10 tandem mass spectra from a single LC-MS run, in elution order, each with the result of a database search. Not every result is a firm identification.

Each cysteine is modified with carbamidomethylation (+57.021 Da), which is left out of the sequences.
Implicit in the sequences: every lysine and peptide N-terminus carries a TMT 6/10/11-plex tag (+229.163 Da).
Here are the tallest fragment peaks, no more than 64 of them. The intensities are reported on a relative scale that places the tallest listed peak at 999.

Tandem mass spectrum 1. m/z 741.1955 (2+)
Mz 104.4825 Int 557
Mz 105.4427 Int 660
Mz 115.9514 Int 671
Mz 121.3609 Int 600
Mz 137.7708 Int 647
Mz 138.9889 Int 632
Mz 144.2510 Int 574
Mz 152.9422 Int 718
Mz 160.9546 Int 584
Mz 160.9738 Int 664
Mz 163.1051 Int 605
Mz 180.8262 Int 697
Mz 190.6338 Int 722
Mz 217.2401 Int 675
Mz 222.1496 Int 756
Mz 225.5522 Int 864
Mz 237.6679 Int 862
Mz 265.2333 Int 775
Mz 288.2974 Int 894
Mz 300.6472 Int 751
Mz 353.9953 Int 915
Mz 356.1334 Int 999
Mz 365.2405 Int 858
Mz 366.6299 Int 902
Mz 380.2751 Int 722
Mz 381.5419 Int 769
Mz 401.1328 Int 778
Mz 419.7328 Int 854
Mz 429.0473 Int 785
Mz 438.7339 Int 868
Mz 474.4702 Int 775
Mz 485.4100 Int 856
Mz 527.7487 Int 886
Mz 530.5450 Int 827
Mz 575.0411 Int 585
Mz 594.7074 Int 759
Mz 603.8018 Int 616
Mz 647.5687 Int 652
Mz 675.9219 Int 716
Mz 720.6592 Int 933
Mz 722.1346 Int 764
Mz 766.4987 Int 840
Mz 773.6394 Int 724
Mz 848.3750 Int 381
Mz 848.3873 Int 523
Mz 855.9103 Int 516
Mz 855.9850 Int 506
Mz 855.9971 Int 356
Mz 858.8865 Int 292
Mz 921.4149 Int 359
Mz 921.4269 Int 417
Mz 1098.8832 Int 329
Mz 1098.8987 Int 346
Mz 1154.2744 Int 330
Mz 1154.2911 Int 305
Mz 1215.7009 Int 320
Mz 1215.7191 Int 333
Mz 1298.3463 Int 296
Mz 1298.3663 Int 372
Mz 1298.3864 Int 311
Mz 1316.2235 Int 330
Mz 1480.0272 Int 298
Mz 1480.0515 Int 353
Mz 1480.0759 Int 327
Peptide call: no peptide assigned

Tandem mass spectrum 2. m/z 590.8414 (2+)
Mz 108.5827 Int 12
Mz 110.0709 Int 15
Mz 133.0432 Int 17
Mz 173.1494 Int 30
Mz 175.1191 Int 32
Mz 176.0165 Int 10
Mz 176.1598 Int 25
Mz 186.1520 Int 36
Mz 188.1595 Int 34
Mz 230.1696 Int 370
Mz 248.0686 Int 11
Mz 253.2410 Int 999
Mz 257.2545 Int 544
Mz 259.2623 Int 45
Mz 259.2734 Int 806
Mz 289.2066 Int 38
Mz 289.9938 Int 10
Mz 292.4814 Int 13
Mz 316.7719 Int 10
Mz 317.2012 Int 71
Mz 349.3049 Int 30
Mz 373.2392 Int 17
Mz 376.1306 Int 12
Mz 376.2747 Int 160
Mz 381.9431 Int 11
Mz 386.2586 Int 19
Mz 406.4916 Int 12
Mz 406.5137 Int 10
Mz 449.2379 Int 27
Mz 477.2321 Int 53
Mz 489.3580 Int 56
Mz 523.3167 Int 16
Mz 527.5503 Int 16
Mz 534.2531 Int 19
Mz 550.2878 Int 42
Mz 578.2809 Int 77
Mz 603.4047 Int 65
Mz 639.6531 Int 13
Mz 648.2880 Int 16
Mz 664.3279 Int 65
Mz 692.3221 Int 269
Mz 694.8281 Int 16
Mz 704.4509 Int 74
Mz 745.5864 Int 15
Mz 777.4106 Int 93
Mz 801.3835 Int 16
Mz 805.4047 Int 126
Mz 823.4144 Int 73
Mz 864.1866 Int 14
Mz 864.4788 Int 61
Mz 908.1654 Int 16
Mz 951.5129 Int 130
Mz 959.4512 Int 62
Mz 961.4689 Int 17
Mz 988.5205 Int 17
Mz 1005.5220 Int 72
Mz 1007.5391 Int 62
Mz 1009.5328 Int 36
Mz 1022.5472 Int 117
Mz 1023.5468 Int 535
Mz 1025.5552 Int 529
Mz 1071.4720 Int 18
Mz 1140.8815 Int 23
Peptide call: SCGTGIK
Reliability: 0.45
Other candidates: none close
Matched peaks: 133.0432 is immonium C(cam); 230.1696 is intact tag; 289.2066 is a1; 317.2012 is b1; 376.2747 is y1; 449.2379 is a2; 477.2321 is b2; 489.3580 is y2; 534.2531 is b3; 664.3279 is a5; 692.3221 is b5; 704.4509 is y5; 777.4106 is a6; 805.4047 is b6; 864.4788 is y6

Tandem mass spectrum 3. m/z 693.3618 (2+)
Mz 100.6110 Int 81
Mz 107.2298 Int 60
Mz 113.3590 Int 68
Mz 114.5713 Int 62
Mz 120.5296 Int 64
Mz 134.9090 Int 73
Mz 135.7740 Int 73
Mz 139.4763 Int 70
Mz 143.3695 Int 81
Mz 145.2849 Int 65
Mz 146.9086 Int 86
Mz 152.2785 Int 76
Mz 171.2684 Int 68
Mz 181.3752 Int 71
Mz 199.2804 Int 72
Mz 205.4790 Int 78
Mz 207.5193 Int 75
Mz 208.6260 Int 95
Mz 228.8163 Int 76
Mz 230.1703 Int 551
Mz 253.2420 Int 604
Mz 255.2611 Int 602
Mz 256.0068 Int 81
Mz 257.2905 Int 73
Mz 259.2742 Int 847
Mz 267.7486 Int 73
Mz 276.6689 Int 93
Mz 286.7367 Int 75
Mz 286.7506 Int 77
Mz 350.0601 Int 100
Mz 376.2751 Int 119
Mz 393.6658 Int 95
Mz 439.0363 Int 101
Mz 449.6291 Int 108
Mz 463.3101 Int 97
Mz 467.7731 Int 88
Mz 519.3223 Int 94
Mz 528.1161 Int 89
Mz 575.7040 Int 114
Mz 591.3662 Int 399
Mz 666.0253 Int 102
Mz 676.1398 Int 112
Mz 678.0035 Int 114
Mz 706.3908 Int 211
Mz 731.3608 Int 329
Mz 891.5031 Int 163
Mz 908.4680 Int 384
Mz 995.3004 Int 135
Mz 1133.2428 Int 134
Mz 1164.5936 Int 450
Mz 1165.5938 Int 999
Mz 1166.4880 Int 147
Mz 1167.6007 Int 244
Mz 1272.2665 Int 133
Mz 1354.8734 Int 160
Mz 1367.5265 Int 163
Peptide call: M[+15.9949]TAMDGASK
Reliability: 0.85
Other candidates: none close
Matched peaks: 230.1703 is intact tag; 376.2751 is y1; 463.3101 is y2; 591.3662 is y4; 706.3908 is y5; 731.3608 is b5-CH4SO; 908.4680 is y7

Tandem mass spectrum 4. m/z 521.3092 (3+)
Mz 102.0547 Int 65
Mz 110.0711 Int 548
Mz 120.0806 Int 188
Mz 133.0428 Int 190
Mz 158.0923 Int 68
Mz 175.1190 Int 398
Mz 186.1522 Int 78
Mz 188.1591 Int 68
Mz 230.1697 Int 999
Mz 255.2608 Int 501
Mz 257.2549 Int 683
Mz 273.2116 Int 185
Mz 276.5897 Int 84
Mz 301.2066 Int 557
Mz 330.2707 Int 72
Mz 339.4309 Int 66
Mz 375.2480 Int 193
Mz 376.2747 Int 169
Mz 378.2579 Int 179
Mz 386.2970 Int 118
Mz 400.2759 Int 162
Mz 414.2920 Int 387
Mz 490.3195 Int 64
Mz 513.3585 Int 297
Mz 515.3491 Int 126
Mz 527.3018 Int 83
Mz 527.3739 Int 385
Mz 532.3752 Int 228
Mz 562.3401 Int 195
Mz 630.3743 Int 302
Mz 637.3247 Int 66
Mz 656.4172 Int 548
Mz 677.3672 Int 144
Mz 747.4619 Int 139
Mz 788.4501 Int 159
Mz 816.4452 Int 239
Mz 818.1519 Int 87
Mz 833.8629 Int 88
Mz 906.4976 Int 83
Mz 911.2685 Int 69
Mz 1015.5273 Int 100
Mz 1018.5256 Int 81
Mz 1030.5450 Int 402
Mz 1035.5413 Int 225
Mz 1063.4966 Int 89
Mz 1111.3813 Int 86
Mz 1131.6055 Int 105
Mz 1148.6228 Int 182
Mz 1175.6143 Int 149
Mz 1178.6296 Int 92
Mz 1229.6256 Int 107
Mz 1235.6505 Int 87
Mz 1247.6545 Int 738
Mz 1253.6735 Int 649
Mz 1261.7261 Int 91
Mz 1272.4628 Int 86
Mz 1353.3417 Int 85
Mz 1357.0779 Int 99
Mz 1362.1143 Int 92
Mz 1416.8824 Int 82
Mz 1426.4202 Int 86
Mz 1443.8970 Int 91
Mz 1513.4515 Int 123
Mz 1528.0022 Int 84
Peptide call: ALIDCEVRK
Reliability: 0.60
Other candidates: none close
Matched peaks: 102.0547 is immonium E; 133.0428 is immonium C(cam); 230.1697 is intact tag; 273.2116 is a1; 301.2066 is b1; 376.2747 is y1; 386.2970 is a2; 414.2920 is b2; 515.3491 is y2-NH3; 527.3739 is b3; 532.3752 is y2; 1018.5256 is y6-NH3; 1030.5450 is b7; 1035.5413 is y6; 1131.6055 is y7-NH3; 1148.6228 is y7

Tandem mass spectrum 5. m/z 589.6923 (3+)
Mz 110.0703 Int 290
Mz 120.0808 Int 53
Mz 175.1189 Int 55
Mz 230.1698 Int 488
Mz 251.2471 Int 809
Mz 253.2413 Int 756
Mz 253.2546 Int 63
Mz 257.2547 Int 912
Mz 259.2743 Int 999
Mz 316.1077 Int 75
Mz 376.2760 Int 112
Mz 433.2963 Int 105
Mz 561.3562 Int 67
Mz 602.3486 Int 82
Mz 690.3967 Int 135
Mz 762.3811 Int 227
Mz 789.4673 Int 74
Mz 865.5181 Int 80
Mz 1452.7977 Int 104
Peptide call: YKDLVEQGK
Reliability: 0.90
Other candidates: none close
Matched peaks: 230.1698 is intact tag; 376.2760 is y1; 433.2963 is y2; 561.3562 is y3; 690.3967 is y4; 789.4673 is y5; 865.5181 is b3

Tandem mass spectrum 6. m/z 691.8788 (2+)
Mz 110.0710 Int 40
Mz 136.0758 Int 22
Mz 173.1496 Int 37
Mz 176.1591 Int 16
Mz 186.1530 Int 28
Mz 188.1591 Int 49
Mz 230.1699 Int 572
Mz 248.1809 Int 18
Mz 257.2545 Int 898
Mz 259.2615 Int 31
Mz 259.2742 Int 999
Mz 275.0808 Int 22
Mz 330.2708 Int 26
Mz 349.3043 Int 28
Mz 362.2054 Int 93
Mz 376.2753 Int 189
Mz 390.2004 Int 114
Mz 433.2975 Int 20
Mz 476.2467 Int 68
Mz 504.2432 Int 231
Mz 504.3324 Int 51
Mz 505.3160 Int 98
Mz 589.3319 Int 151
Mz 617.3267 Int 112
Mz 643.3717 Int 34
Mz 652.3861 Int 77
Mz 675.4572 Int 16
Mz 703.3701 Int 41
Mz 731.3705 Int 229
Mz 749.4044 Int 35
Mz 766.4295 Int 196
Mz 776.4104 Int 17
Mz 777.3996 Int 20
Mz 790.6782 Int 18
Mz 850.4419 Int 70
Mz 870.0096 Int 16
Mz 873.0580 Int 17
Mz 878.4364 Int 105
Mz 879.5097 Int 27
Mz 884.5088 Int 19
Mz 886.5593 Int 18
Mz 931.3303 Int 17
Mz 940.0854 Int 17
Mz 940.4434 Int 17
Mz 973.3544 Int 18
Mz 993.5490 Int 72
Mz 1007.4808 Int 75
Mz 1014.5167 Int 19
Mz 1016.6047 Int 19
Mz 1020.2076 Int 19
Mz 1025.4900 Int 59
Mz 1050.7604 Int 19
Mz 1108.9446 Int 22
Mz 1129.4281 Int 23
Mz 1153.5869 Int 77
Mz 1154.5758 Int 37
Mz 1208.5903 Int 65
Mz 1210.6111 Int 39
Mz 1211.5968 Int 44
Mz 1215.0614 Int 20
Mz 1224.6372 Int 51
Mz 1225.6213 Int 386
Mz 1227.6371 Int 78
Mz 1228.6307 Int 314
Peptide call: no peptide assigned

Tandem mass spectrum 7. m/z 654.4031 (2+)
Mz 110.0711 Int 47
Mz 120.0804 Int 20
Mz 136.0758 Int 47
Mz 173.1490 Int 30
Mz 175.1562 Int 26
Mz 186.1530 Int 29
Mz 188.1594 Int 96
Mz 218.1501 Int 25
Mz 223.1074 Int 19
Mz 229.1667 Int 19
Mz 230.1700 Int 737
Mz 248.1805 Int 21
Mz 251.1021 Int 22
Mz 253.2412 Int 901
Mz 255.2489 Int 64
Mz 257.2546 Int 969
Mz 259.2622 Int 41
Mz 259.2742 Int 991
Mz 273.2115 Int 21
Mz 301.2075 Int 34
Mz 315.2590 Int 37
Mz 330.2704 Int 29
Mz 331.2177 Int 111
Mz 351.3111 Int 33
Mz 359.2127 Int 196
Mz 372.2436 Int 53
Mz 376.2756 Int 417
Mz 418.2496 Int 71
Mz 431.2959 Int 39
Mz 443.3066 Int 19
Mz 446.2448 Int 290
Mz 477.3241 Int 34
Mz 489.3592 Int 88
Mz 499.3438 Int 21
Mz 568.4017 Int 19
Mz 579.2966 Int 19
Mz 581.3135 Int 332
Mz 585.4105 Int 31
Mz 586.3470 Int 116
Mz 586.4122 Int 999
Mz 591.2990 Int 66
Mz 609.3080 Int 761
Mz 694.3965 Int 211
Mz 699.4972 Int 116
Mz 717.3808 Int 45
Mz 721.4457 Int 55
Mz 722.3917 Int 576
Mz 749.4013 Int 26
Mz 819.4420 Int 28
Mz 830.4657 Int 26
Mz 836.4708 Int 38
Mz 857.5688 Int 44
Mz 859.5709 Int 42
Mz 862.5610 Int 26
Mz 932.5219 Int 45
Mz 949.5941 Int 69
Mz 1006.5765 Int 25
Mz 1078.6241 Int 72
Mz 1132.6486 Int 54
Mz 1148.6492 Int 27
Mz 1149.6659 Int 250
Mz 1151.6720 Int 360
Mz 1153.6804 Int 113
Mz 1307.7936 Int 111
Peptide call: ESYIPLK
Reliability: 0.90
Other candidates: none close
Matched peaks: 136.0758 is immonium Y; 223.1074 is internal SY-CO; 230.1700 is intact tag; 251.1021 is internal SY; 331.2177 is a1; 359.2127 is b1; 376.2756 is y1; 418.2496 is a2; 446.2448 is b2; 489.3592 is y2; 568.4017 is y3-H2O; 581.3135 is a3; 586.4122 is y3; 591.2990 is b3-H2O; 609.3080 is b3; 694.3965 is a4; 699.4972 is y4; 722.3917 is b4; 819.4420 is b5; 862.5610 is y5; 932.5219 is b6; 949.5941 is y6; 1307.7936 is parent

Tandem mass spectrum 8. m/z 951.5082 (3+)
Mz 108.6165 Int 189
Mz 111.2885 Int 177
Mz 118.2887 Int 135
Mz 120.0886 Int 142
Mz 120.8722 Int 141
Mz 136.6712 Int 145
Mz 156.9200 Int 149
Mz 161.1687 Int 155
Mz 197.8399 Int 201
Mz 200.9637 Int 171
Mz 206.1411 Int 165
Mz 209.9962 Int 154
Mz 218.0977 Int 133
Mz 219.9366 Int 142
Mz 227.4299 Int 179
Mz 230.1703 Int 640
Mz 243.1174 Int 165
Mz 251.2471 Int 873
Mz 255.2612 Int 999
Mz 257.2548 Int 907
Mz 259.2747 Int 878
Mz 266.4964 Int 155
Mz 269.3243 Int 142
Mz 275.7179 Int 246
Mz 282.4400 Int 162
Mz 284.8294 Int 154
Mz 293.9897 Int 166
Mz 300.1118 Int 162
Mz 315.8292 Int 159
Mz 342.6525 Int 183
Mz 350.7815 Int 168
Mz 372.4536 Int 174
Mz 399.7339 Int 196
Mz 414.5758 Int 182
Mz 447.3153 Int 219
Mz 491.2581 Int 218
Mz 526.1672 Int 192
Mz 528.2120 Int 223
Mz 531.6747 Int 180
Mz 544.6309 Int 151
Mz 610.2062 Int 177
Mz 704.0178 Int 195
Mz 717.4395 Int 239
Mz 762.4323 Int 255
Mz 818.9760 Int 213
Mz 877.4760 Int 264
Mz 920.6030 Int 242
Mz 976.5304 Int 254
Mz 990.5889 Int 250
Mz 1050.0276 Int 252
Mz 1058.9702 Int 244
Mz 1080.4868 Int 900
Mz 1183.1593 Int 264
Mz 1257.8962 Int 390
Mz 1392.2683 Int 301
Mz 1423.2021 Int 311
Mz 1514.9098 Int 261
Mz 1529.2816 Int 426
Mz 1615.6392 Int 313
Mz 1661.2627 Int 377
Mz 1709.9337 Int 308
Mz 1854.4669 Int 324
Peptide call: TMESTWDKPQTLVDWEAK
Reliability: 0.60
Other candidates: none close
Matched peaks: 230.1703 is intact tag; 447.3153 is y2; 762.4323 is y4; 877.4760 is y5; 976.5304 is y6; 1080.4868 is b7

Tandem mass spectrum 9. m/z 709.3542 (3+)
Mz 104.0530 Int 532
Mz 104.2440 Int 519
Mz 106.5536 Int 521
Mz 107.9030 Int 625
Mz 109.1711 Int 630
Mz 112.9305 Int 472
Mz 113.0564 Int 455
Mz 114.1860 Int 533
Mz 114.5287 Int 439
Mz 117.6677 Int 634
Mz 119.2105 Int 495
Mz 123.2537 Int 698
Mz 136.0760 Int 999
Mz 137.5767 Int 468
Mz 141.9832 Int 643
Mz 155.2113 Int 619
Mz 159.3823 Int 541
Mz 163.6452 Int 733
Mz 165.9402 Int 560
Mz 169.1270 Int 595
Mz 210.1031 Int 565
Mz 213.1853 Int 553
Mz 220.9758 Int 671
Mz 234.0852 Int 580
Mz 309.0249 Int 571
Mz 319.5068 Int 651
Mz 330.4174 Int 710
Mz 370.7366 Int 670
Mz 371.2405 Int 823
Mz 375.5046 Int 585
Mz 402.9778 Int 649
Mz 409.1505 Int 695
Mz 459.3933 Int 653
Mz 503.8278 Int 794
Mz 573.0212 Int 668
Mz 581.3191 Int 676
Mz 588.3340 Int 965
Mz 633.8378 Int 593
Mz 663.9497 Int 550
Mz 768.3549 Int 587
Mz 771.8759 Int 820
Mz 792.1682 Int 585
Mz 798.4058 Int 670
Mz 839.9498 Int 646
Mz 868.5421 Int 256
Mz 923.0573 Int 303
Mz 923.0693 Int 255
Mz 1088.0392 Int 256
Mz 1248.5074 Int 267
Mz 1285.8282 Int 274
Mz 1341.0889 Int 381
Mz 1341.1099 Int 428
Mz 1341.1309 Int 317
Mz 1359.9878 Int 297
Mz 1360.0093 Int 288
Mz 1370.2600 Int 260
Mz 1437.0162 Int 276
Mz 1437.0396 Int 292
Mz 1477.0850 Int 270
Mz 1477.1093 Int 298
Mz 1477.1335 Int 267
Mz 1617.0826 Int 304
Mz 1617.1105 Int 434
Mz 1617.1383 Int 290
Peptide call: not identified

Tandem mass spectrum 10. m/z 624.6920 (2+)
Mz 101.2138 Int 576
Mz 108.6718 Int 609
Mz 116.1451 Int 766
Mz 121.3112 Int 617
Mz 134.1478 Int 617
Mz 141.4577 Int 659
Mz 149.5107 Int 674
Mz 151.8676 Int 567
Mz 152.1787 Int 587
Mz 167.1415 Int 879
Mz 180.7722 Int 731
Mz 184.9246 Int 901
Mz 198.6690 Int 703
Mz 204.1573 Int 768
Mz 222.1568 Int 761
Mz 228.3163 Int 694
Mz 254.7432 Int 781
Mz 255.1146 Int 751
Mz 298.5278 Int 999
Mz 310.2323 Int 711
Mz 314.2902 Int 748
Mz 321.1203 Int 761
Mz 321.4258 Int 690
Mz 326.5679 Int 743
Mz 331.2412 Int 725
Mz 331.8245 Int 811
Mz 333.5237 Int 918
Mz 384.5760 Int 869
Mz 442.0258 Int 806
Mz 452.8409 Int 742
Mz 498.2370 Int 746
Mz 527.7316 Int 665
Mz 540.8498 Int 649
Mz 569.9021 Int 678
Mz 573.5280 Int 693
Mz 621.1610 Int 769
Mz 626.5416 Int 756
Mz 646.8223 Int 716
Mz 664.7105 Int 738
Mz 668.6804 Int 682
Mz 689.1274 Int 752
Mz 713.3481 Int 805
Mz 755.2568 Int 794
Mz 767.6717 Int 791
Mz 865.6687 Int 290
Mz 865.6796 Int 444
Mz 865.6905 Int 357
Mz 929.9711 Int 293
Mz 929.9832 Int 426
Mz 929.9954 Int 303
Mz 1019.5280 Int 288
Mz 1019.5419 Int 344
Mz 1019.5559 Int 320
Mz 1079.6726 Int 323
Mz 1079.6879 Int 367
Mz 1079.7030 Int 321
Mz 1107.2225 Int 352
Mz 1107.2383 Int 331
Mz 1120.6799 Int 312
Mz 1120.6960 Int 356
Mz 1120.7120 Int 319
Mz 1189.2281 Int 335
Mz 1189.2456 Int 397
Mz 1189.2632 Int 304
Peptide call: no peptide assigned

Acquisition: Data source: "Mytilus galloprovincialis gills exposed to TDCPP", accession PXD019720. The analysed material came from Mytilus galloprovincialis. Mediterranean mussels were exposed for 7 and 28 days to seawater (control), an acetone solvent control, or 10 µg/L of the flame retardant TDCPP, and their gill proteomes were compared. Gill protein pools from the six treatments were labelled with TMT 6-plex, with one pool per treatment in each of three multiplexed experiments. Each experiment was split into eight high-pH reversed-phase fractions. The sample: run type: fraction series; material: gills; mixed conditions: control, solvent control (acetone) and TDCPP 10 µg/L at 7 and 28 days; extract: high pH reversed-phase peptide fraction; fraction: fraction 5. Proteins were cut into peptides with trypsin. The data come from LTQ Orbitrap Elite.